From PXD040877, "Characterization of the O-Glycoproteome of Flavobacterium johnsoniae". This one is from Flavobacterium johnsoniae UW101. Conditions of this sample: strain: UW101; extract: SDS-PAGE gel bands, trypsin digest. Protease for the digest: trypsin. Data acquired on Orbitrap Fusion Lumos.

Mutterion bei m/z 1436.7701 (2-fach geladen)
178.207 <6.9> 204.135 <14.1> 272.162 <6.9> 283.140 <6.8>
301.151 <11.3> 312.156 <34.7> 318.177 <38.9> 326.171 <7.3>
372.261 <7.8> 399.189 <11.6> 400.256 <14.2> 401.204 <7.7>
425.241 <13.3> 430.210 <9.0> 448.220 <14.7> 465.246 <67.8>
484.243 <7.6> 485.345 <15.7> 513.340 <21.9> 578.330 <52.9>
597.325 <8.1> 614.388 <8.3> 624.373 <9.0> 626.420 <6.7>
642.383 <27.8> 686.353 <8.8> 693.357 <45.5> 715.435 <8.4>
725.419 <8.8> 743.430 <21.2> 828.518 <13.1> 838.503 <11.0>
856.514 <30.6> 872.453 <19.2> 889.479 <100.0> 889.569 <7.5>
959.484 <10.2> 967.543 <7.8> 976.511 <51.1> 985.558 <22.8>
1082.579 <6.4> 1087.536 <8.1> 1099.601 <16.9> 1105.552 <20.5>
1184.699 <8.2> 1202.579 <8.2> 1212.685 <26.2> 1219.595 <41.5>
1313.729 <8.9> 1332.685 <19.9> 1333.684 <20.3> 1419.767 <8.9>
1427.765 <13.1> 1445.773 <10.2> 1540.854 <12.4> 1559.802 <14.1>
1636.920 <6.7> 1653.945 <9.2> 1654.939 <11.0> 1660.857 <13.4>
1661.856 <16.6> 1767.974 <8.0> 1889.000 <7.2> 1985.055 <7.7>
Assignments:
y8+ 889.479
y4+ 465.246
y5+ 578.330
y9+ 976.511
y6+ 693.357
y11+ 1219.595
y3+ 318.177
internal-PVD 312.156
b8+ 856.514
b6+ 642.383
b11+ 1212.685
b9+ 985.558
b5+ 513.340
b7+ 743.430
y10+ 1105.552
y12+ M+1 1333.684
y12+ 1332.685
y8-NH3+ 872.453
b10+ 1099.601
y15+ M+1 1661.856
a5+ 485.345
y4-NH3+ 448.220
b4+ 400.256
y2+ 204.135
y14+ 1559.802
y15+ 1660.857
internal-PVDI 425.241
b13+ 1427.765
a8+ 828.518
b14+ 1540.854
internal-SPVD 399.189
y3-NH3+ 301.151
b8-H2O+ 838.503
b15+ M+1 1654.939
y13+ 1445.773
y9-NH3+ 959.484
b15+ 1653.945
b6-H2O+ 624.373
b12+ 1313.729
internal-PVDIFN 686.353
b7-H2O+ 725.419
a7+ 715.435
a6+ 614.388
y11-NH3+ 1202.579
y10-H2O+ 1087.536
b16+ 1767.974
b9-H2O+ 967.543
a4+ 372.261
internal-SALE 401.204
internal-LSA 272.162
b15-NH3+ 1636.920
b10-NH3+ 1082.579
First choice: KLSALETIENLTNLLNESPVDIFNGK [99%]
PTMs: none
Matched intensity: 92%
Backbone bonds with an ion: 20 of 25
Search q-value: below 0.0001
Measured neutral mass: 2871.526 Da